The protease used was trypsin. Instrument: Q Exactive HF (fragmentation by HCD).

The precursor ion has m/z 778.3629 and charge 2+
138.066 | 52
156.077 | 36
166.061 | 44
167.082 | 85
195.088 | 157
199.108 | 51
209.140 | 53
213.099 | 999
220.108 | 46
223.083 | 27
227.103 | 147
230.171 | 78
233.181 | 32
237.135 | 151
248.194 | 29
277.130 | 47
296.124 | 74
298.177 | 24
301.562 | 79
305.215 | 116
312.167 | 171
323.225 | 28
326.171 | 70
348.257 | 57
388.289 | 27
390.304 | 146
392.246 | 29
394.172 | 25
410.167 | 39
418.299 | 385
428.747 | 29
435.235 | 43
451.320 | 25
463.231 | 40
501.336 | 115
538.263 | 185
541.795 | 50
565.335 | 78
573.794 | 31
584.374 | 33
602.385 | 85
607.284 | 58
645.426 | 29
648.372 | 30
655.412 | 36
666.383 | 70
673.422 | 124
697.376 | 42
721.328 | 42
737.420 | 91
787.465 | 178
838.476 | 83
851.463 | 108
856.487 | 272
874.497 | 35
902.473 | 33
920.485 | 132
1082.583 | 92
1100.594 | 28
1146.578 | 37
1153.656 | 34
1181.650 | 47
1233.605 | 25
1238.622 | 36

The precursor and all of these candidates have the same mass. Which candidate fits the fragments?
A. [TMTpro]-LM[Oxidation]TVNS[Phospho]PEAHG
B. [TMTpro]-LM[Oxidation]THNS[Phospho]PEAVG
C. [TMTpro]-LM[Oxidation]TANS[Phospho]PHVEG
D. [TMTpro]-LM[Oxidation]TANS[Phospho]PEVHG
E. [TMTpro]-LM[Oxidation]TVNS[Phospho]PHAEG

[TMTpro]-LM[Oxidation]TANS[Phospho]PEVHG (D).

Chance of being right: 0.99
Identified fragments: y2 +HG at 213.099 | y3 +V at 312.167 | y5 +PE at 538.263 | b1 +[TMTpro]-L at 418.299 | b2 +M[Oxidation] at 565.335 | b3 +T at 666.383 | b4 +A at 737.420 | b5 +N at 851.463 | y2-H2O at 195.088 | y6-H3PO4 at 607.284 | y7-H3PO4 at 721.328 | b2-CH4SO at 501.336 | b3-CH4SO at 602.385 | b3-H2O at 648.372 | b4-CH4SO at 673.422 | b5-CH4SO at 787.465 | b6-H3PO4 at 920.485 | b8-H3PO4 at 1146.578 | a1 at 390.304 | PE-CO internal at 199.108 | VH-CO internal at 209.140 | PE internal at 227.103 | VH internal at 237.135 | PEV internal at 326.171 | PEVH internal at 463.231 | tag ion at 305.215